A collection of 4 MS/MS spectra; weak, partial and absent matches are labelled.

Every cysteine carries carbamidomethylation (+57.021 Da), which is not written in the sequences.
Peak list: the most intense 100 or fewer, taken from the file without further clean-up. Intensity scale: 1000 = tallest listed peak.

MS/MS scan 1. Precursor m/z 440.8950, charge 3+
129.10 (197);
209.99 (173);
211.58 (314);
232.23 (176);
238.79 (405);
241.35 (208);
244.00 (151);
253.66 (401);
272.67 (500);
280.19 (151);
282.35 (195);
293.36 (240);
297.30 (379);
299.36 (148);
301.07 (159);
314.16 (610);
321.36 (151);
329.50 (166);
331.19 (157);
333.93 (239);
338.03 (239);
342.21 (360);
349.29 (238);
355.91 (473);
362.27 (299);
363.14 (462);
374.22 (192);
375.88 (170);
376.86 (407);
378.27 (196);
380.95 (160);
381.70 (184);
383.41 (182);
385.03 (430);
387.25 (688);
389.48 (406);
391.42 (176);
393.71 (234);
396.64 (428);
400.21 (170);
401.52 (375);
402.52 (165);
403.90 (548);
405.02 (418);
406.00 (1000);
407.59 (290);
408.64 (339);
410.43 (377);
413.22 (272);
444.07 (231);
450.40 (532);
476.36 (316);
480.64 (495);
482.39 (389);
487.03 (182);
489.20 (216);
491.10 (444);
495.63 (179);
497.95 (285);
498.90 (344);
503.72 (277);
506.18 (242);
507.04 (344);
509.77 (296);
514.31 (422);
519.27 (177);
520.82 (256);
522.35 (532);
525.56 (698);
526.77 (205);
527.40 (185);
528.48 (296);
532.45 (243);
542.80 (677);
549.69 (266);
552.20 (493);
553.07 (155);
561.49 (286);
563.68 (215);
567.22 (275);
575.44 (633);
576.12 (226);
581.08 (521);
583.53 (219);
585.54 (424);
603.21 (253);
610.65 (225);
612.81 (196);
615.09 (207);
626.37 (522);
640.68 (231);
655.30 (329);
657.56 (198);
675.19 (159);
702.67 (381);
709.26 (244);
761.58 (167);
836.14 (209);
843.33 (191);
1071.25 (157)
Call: no confident match

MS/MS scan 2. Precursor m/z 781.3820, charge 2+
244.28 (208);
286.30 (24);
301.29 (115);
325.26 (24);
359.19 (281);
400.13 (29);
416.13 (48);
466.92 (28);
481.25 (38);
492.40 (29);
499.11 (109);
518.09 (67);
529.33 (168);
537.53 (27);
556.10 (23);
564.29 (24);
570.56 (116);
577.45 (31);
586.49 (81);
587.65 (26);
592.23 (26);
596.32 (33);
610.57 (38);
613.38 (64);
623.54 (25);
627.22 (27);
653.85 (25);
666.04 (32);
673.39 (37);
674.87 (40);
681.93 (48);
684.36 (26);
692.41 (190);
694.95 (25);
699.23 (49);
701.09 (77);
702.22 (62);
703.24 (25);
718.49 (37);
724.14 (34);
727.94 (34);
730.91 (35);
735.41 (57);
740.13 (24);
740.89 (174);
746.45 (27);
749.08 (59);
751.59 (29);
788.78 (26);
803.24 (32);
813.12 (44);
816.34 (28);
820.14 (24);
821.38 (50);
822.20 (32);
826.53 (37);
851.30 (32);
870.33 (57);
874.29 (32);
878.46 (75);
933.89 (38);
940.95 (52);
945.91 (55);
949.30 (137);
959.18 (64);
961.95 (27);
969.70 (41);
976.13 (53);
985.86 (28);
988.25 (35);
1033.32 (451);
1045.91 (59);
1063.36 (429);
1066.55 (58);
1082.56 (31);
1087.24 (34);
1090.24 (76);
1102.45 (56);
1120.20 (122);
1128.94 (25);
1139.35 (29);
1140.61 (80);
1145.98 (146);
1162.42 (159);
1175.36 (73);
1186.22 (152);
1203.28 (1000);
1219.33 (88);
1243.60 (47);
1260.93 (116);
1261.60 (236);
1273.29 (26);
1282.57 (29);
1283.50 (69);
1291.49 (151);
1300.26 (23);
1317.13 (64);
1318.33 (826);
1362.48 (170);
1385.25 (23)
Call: unknown

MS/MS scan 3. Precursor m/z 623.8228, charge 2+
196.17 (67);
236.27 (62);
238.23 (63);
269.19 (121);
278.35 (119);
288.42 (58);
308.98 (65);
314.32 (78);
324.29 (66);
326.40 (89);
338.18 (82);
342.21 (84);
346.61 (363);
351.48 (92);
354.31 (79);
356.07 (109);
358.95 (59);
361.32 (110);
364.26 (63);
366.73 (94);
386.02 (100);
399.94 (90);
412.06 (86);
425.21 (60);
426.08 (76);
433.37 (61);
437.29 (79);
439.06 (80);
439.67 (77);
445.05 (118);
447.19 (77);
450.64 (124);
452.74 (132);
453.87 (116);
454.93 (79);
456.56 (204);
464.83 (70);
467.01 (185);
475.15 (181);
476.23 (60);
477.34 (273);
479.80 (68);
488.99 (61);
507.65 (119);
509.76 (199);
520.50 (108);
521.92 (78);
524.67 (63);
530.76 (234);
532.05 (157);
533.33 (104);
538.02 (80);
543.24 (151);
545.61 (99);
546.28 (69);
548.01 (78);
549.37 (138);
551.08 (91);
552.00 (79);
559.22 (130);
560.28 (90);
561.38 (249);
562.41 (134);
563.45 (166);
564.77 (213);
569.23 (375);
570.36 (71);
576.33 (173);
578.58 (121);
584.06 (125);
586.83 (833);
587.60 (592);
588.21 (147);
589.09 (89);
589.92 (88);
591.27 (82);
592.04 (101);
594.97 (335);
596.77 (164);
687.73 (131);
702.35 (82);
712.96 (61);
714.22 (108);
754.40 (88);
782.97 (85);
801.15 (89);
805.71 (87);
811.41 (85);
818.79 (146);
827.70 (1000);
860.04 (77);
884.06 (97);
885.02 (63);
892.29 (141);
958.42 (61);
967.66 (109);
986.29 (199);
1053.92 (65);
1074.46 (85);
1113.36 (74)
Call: none found

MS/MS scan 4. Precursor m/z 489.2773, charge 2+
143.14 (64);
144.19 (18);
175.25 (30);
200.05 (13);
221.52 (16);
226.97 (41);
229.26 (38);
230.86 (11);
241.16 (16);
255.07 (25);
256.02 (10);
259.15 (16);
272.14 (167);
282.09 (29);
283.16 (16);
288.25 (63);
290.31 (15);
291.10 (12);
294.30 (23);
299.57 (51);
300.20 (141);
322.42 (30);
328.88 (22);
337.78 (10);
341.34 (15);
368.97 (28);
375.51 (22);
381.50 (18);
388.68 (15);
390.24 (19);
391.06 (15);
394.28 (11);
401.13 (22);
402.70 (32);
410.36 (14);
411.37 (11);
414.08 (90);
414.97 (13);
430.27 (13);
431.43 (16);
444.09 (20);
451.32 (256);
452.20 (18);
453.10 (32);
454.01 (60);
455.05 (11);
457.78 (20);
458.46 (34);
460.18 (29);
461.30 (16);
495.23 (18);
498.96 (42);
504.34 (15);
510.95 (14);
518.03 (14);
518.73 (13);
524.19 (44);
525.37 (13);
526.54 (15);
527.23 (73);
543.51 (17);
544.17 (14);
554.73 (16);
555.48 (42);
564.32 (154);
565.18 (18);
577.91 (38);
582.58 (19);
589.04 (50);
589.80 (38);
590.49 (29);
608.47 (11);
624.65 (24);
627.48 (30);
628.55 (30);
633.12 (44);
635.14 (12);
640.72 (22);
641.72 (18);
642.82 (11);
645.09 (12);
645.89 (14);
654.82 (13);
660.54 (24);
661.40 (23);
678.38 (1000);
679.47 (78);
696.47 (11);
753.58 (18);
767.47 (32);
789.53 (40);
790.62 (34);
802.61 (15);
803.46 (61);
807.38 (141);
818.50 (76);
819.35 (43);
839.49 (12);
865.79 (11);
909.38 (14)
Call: AQVLDLYR
Conf.: 0.50
Lower-ranked matches: LANIDYLR - 0.30
Annotated peaks under the best match: 175.25 y1+, 451.32 y3+, 452.20 y3+ isotope, 527.23 b5+, 803.46 b7+

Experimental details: Sample source (organism): Mus musculus. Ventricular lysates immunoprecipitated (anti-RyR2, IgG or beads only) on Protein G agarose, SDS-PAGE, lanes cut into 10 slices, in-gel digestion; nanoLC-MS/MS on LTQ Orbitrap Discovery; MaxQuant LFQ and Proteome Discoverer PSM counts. Conditions of this sample: material: heart ventricle lysate. Digested with trypsin. Peptides were fragmented with CID and the spectra were recorded on LTQ Orbitrap Discovery. Fragments were measured at unit resolution, so match them within 0.5 m/z.